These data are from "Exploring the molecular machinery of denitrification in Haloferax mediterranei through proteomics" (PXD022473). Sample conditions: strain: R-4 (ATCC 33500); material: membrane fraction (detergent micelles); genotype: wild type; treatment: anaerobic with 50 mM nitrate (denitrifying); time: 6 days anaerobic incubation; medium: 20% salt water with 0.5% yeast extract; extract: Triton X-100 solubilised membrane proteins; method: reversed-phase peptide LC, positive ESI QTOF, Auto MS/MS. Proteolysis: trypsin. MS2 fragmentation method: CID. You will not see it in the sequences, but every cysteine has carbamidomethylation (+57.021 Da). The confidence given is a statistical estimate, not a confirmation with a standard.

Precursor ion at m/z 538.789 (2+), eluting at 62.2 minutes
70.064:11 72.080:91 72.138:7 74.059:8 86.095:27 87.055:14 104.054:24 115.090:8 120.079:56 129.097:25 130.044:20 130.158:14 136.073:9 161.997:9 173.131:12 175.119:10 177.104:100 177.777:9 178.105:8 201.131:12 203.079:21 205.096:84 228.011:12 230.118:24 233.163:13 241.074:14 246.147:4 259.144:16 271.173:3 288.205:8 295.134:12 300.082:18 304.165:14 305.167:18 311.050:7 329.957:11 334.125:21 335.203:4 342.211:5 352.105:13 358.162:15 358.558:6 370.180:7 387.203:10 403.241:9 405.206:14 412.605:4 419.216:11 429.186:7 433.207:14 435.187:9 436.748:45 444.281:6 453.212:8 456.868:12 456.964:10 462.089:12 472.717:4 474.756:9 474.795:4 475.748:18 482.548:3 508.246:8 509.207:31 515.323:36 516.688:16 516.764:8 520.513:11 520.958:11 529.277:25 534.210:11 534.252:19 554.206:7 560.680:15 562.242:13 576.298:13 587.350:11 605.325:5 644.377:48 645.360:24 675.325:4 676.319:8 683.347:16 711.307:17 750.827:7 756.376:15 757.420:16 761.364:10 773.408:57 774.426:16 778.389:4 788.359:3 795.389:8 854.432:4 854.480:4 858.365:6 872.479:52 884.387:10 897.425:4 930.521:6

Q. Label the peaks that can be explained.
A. 175.12 y1 +R | 288.21 y2 +L | 515.32 y4 +IN | 644.38 y5 +E | 773.41 y6 +E | 872.48 y7 +V | 436.75 y7 2+ | 205.10 b2 +GF | 304.17 b3 +V | 433.21 b4 +E | 562.24 b5 +E | 675.33 b6 +I | 271.17 y2-NH3 | 756.38 y6-NH3 | 854.48 y7-H2O | 177.10 a2 | 534.25 a5 | 72.08 immonium V | 86.10 immonium L/I | 87.06 immonium N | 120.08 immonium F

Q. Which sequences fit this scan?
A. GFVEEINLR
Conf.: firm, 99%

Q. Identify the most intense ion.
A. What appears at m/z 177.104 is a2, namely the first 2 residues (GF), charge 1+, minus CO.

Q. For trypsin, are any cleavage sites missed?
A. None.